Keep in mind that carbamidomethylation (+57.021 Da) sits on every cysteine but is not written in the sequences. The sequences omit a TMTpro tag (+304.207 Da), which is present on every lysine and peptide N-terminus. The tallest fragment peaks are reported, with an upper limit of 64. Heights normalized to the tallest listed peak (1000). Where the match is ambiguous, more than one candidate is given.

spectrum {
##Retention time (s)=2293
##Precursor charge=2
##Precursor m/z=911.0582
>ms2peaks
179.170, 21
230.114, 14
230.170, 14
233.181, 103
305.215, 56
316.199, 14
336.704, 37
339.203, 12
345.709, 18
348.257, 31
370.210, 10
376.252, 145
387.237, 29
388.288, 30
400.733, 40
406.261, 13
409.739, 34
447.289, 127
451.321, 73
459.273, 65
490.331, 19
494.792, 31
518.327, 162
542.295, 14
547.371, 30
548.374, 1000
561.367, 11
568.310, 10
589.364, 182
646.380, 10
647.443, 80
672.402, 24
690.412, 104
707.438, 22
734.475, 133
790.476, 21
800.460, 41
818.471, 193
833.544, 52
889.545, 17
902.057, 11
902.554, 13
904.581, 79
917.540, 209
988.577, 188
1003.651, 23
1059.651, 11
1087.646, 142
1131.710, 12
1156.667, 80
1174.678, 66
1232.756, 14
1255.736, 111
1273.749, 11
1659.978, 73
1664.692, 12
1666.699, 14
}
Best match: AAAATQVAVSVPK, firm
Mods: only the fixed ones; Elemental formula: C69[13C]14H143N17[15N]4O23; Calculated monoisotopic mass: 1820.1017 Da; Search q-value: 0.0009; Protein's organism: Homo sapiens; Observed mass: 1820.102 Da
Peak labels: int. TQ 230.114; intact tag 305.215; a(1) 348.257; b(1) 376.252; b(2) 447.289; y(1) 451.321; a(3) 490.331; b(3) 518.327; y(2) 548.374; a(4) 561.367; b(4) 589.364; y(3) 647.443; b(5)-H2O 672.402; b(5) 690.412; y(4) 734.475; a(6) 790.476; b(6)-H2O 800.460; b(6) 818.471; y(5) 833.544; a(7) 889.545; p-H2O^2 902.057; p-NH3^2 902.554; y(6) 904.581; b(7) 917.540; b(8) 988.577; y(7) 1003.651; a(9) 1059.651; b(9) 1087.646; y(8) 1131.710; b(10)-H2O 1156.667; b(10) 1174.678; y(9) 1232.756; b(11)-H2O 1255.736; b(11) 1273.749

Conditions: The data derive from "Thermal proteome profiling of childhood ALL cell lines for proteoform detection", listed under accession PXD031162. This sample is of Homo sapiens origin. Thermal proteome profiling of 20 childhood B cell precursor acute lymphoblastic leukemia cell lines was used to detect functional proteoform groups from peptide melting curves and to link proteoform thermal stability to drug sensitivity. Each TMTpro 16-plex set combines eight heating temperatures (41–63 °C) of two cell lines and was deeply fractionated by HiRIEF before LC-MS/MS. Sample conditions: material: cells; health: childhood B cell precursor acute lymphoblastic leukemia; extract: soluble protein after heat treatment; fraction: 57. Protein cleavage by trypsin. Setup: Q Exactive HF, HCD.